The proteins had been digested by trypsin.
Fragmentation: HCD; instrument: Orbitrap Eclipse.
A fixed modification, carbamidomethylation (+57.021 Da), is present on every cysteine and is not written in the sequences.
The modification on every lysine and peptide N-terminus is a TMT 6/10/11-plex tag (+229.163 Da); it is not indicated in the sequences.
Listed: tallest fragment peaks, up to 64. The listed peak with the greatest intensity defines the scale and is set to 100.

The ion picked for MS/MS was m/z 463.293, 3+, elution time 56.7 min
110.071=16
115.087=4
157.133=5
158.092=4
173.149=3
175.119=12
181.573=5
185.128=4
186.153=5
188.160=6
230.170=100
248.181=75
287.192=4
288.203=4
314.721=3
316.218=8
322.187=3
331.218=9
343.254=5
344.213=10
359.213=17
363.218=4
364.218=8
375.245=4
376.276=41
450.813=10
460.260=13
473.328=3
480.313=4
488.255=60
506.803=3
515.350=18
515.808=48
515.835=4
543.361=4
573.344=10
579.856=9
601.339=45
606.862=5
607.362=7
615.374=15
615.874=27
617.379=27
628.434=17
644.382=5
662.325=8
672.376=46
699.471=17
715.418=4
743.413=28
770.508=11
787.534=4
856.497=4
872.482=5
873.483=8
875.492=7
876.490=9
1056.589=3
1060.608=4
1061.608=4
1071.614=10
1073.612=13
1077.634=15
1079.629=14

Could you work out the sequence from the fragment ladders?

The 3+ precursor at m/z 463.293 corresponds to a neutral mass of 1386.857 Da.

b series, N-terminal end first, starting from the mass of a proton (1.007):
b1 359.213: +358.206 = E with the terminal +229.16
b2 488.255: +129.042 = tentatively E
b3 601.339: +113.084 = L/I
b4 672.376: +71.037 = A
b5 743.413: +71.037 = A
b6 856.497: +113.084 = L/I
Delta mass, final b ion to full peptide (MH+ minus water): 513.36 = a gap that may be K(+229.16) + R (this step gives no order)

The steps fix E(129.042 Da)LAAL(513.36 Da), where a mass stands for residues that they leave open. Leu and Ile weigh the same, so both are written L.

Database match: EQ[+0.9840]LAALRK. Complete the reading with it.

- Q[+0.9840]: calculated 129.043, observed 129.042
- RK[+229.1629]: calculated 513.359, observed 513.36
Peptide mass: 1386.860 Da (calculated).

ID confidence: 0.99
Annotation: 230.17 whole tag | 488.26 b(2) | 672.38 b(4) | 601.34 b(3) | 376.28 y(1) | 743.41 b(5) | 515.35 y(2)-17 | 359.21 b(1) | 628.43 y(3)-17 | 699.47 y(4)-17 | 460.26 a(2) | 770.51 y(5)-17 | 450.81 y(6)(2+) | 573.34 a(3) | 331.22 a(1) | 644.38 a(4) | 856.50 b(6) | 787.53 y(5) | 715.42 a(5) | 314.72 y(3)-17(2+) | 506.80 b(7)(2+)